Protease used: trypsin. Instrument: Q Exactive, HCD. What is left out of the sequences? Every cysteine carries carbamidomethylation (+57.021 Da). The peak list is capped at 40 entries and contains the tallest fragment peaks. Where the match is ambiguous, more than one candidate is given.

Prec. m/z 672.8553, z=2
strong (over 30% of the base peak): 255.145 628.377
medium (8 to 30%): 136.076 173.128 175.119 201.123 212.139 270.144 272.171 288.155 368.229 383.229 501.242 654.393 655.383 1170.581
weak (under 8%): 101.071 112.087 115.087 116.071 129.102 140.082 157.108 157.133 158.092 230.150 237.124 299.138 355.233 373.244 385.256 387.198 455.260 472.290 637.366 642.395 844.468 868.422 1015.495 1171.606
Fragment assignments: y1 +R 175.119, y3 +PD 387.198, y4 +N 501.242, b7 844.468, b10 +NPD 1170.581, y1-H2O 157.108, y1-NH3 158.092, y7-NH3 868.422, y8-NH3 1015.495, a2 157.133, imm. Q 101.071, imm. R-NH3 112.087
Ranking:
  LAQFLRDNPDR, probability 0.90
PTMs: none
Elemental formula: C58H93N19O18
Precursor error: +1.1 ppm
Backbone bonds with an ion: 3 of 10
Precursor neutral mass: 1343.696 Da
Order taken from the database: L1-D7, P9-D10